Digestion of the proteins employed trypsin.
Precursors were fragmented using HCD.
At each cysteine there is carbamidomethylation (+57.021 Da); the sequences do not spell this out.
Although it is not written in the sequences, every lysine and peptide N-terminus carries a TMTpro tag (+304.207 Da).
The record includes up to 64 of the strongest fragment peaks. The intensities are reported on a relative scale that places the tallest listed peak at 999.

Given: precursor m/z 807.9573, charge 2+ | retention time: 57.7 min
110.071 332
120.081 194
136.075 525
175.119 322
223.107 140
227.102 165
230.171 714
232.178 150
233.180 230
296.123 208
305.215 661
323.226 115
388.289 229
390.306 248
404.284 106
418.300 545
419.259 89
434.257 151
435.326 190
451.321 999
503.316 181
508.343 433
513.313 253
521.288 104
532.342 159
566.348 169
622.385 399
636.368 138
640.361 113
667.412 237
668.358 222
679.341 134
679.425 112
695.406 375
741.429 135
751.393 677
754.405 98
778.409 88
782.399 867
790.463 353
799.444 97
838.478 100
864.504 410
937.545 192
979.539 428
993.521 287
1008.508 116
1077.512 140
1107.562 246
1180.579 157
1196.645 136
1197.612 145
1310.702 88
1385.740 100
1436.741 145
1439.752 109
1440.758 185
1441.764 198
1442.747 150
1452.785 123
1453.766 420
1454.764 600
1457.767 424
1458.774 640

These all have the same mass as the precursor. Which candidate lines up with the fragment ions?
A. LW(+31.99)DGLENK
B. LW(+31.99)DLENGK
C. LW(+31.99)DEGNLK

(B)

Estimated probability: 90%
Fragment matches: intact tag (305.215) | a1 (390.306) | b1 (418.300) | y1 (451.321) | y2 (508.343) | y3 (622.385) | b2 (636.368) | b3 (751.393) | precursor-NH3++ (799.444) | y5 (864.504) | y6 (979.539) | b5 (993.521) | b6 (1107.562) | y7-NH3 (1180.579) | y7 (1197.612)